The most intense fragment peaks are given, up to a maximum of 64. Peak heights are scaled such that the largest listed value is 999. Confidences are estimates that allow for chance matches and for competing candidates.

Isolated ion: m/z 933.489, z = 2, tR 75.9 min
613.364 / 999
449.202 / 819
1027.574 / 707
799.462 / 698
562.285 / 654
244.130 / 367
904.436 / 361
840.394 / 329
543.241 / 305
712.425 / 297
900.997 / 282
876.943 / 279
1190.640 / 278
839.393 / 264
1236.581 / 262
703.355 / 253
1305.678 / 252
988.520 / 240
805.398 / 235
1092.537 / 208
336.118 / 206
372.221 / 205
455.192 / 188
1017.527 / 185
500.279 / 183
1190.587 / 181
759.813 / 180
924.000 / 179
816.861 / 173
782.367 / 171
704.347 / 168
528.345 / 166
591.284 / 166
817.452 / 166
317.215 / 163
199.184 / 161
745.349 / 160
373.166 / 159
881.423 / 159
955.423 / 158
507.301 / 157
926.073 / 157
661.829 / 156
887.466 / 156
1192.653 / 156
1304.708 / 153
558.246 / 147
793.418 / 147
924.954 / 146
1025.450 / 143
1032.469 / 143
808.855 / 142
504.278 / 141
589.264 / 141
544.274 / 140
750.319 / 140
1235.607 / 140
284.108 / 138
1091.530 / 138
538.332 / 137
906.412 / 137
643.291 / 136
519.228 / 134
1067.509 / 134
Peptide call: DGYLLNYDLSVLQKPQ
Confidence: secure
Calculated monoisotopic mass: 1864.9571 Da | Matched intensity: 43% | Backbone bonds with an ion: 11 of 15 | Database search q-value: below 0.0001 | Protein: Olfactomedin-4 (OLFM4, Q6UX06) | Order not shown by the fragments: D1-Y3, D8-L9, P15-Q16
Assigned peaks: 244.130 = y2 | 336.118 = b3 | 372.221 = y3 | 449.202 = b4 | 500.279 = y4 | 504.278 = int. YLLN | 544.274 = b5-H2O | 562.285 = b5 | 613.364 = y5 | 712.425 = y6 | 799.462 = y7 | 839.393 = b7 | 1027.574 = y9 | 1067.509 = b9 | 1190.640 = y10 | 1235.607 = b11-H2O | 1236.581 = b11-NH3

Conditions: Species: Homo sapiens. Recorded for this sample: material: esophagogastric junction tissue. The protein sample was treated with trypsin for digestion. Run on autoflex.